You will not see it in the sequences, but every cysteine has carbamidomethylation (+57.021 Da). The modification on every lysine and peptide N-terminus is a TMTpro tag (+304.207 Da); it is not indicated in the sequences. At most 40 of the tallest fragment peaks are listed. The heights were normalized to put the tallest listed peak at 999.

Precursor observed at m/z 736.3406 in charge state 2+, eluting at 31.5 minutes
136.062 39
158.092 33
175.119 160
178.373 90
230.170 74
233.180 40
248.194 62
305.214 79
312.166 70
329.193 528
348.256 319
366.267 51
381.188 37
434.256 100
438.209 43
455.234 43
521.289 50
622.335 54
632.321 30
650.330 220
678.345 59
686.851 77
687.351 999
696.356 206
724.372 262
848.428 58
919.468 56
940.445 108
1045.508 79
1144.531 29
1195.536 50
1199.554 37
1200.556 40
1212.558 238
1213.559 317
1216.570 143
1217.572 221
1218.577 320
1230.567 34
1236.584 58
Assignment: ESEPTAGS(+79.97)PGR 0.99
Theoretical neutral mass: 1470.6676 Da
Bonds covered: 7 of 10
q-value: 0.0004
Source protein: Wilms tumor protein 1-interacting protein (Wtip, Q7TQJ8)
Residues: 22-32
Protein's organism: Mus musculus
Measured neutral mass: 1470.667 Da
Stretches of unproven order: P4-T5, G7-S8, P9-G10
What each peak is:
158.092: y(1)-NH3
175.119: y(1)
305.214: tag ion
312.166: y(3)-NH3
329.193: y(3)
434.256: b(1)
455.234: y(5)-H3PO4
521.289: b(2)
622.335: a(3)
632.321: b(3)-H2O
650.330: b(3)
687.351: p-H3PO4++
724.372: y(8)-H3PO4
848.428: b(5)
919.468: b(6)
940.445: y(10)-H3PO4
1045.508: b(8)-H3PO4

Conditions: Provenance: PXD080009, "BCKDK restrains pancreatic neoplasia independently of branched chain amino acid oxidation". The sample was taken from Mus musculus. The sample: material: pancreas tissue; extract: phosphopeptide enrichment (Fe-NTA). Enzyme: trypsin. The peptide ions were fragmented by HCD; the mass spectrometer was Orbitrap Fusion Lumos.